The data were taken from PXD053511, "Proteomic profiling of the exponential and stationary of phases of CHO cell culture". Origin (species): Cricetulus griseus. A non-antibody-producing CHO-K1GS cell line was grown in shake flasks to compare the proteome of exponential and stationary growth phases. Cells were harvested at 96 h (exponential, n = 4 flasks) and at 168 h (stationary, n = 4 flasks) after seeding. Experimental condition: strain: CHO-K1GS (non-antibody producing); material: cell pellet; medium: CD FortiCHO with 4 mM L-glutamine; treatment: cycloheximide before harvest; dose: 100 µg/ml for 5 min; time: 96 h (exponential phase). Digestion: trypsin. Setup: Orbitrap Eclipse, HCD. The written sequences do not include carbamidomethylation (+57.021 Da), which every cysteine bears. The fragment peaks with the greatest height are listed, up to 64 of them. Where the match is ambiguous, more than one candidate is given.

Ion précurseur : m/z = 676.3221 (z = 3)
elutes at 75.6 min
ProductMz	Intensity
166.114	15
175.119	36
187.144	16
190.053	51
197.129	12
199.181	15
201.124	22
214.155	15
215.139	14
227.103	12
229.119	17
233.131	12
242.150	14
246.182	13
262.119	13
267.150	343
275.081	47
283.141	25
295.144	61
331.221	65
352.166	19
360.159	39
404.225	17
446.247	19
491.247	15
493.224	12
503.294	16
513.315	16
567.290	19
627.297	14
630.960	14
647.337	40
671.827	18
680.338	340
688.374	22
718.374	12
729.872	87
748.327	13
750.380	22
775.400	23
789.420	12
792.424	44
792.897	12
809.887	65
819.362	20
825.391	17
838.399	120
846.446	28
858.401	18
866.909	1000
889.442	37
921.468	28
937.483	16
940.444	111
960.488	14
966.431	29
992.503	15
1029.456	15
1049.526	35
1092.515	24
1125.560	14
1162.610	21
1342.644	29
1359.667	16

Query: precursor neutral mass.
Take the m/z, subtract 1.00728, multiply what remains by 3, and you get 2025.944 Da.

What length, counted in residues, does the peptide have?
It contains 17 residues.

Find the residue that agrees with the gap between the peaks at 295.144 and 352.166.
That is a gap of 57.022, so it matches glycine (G) (residue mass 57.021).

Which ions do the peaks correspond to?
175.119,y(1) +R
331.221,y(2) +R
166.114,y(2)²⁺
446.247,y(3) +D
567.290,y(9)²⁺
1359.667,y(11) +PE
680.338,y(11)²⁺
729.872,y(12)²⁺ +V
809.887,y(13)²⁺ +C
838.399,y(14)²⁺ +G
866.909,y(15)²⁺ +G
940.444,y(16)²⁺ +F
627.297,y(16)³⁺
295.144,b(2) +FF
352.166,b(3) +G
1342.644,y(11)-NH3
671.827,y(11)-NH3²⁺
858.401,y(15)-NH3²⁺
267.150,a(2)
187.144,int(LT-CO)
197.129,int(VP)
215.139,int(LT)
227.103,int(PE)
262.119,int(FGG)
275.081,int(GGC)
360.159,int(EMV)

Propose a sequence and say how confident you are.
FFGGCVPEMVLTQDDRR (0.99)